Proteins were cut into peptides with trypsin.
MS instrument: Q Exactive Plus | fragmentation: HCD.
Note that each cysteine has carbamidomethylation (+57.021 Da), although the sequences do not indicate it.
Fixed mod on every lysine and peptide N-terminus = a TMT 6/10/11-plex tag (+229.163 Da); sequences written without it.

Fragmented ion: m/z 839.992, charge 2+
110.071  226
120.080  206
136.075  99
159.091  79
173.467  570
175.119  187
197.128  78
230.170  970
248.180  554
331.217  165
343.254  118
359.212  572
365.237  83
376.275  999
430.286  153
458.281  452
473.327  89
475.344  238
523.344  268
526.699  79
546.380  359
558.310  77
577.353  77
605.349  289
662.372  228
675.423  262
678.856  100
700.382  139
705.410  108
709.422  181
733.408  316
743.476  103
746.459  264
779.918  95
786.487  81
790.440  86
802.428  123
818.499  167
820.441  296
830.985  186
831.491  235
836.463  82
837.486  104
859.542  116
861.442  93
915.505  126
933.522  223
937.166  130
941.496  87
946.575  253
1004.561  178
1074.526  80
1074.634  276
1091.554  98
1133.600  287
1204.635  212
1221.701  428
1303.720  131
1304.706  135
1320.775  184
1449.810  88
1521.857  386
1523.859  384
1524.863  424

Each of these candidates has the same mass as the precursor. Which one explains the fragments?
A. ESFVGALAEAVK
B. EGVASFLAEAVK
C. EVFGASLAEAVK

The answer is EVFGASLAEAVK, option C. b and y ions matched in the spectrum: 14 for A, 14 for B and 20 for C.

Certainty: very strong
Identified fragments:
376.275  y1
475.344  y2
546.380  y3
675.423  y4
746.459  y5
859.542  y6
946.575  y7
1074.634  y9
1221.701  y10
1320.775  y11
359.212  b1
458.281  b2
605.349  b3
662.372  b4
733.408  b5
820.441  b6
933.522  b7
1004.561  b8
1133.600  b9
1204.635  b10
802.428  b6-H2O
915.505  b7-H2O
331.217  a1
430.286  a2
577.353  a3
705.410  a5
830.985  precursor-H2O²⁺
120.080  immonium F
230.170  whole tag
831.491  precursor-H2O²⁺ 13C